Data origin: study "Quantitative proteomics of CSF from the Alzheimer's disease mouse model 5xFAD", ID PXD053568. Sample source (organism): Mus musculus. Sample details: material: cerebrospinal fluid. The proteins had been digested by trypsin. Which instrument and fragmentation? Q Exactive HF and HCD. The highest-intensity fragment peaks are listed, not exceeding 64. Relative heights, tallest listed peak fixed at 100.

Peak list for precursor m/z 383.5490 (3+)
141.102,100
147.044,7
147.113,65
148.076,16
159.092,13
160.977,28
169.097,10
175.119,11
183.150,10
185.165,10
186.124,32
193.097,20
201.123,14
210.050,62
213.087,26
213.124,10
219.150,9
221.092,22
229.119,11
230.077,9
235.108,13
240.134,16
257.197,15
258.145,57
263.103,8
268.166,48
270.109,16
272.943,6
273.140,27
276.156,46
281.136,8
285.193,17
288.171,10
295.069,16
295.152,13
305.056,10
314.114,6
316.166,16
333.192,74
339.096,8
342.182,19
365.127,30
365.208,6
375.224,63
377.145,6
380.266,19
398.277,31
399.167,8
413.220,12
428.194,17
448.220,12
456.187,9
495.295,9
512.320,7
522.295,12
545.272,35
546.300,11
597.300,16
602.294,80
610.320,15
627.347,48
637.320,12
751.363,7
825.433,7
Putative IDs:
- (+57.02)-KVINDFVEK (60%)
- K(+57.02)VINDFVEK (30%)
Precursor neutral mass: 1147.625 Da
Assignments, assuming the first: [(147.11, "y1"), (375.22, "y3"), (258.15, "y2-H2O"), (627.35, "b5"), (268.17, "b2-NH3"), (276.16, "y2"), (186.12, "b1"), (398.28, "b3"), (380.27, "b3-H2O"), (285.19, "b2"), (257.20, "a2"), (610.32, "b5-NH3"), (637.32, "y5"), (522.30, "y4"), (495.30, "b4-NH3"), (512.32, "b4"), (751.36, "y6"), (377.15, "internal NDF")]